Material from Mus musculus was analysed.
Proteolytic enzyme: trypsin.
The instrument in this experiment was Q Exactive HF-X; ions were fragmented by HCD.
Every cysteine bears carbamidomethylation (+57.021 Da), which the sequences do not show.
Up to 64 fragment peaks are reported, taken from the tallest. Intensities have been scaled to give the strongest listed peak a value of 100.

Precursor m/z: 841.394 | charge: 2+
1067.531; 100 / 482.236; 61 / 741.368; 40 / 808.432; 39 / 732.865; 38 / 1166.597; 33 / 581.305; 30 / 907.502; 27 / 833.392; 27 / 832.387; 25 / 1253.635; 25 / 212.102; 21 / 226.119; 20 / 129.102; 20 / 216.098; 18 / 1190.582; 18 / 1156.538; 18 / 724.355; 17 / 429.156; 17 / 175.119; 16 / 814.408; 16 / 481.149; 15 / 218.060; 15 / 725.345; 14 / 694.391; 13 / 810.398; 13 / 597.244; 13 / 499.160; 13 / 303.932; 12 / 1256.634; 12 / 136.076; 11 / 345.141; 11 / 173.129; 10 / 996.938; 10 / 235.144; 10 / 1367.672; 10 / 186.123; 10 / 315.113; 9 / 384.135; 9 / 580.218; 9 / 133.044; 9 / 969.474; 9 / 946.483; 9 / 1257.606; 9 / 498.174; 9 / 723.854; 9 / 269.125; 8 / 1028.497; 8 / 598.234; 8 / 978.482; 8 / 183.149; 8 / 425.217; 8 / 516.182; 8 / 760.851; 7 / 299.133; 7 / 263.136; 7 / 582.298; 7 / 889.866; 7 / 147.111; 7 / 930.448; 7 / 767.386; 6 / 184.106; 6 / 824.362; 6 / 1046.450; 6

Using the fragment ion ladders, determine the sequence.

Precursor m/z 841.394 at 2+ works out to 1680.773 Da neutral mass.

We read the y series from the C-terminus, starting from water plus a proton (19.018):
y1 175.119: +156.101 = R
y3 425.217: +250.098 = a gap (could be S + Y, in either order)
y4 482.236: +57.019 = G
y5 581.305: +99.069 = V
y6 694.391: +113.086 = L/I
y7 808.432: +114.041 = N
y8 907.502: +99.070 = V
y9 1067.531: +160.029 = C(+57.02)
y10 1166.597: +99.066 = V
y11 1253.635: +87.038 = S
y12 1367.672: +114.037 = N
The gap from the last y ion to the whole peptide (MH+) is 314.11, which corresponds to residues not identified by this step

b fragments, read from the N-terminus, starting with one proton (1.007):
b2 218.060: +217.053 = a gap (could be C(+57.02) + G, in either order)
b3 315.113: +97.053 = P
b4 429.156: +114.043 = N
b5 516.182: +87.026 = S

From these steps alone: [217.053]PNSVCVNLVG[250.098]R. L = Leu or Ile.

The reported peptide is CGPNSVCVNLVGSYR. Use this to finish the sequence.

217.053 Da is C[Carbamidomethyl]G, whose residues add up to 217.052.
250.098 Da is SY, whose residues add up to 250.095.
Its calculated mass is 1680.771 Da, and the precursor gives 1680.773.

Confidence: 0.99
Peak assignments:
mz,ion
133.044,a1
136.076,imm. Y
175.119,y1
212.102,int(PN)
218.060,b2
269.125,int(GPN)
299.133,int(PNS)
315.113,b3
425.217,y3
429.156,b4
482.236,y4
498.174,b5-H2O
499.160,b5-NH3
516.182,b5
581.305,y5
597.244,b6-H2O
598.234,b6-NH3
694.391,y6
724.355,y13-NH3²⁺
732.865,y13²⁺
808.432,y7
832.387,prec-H2O²⁺
907.502,y8
1067.531,y9
1166.597,y10
1253.635,y11
1367.672,y12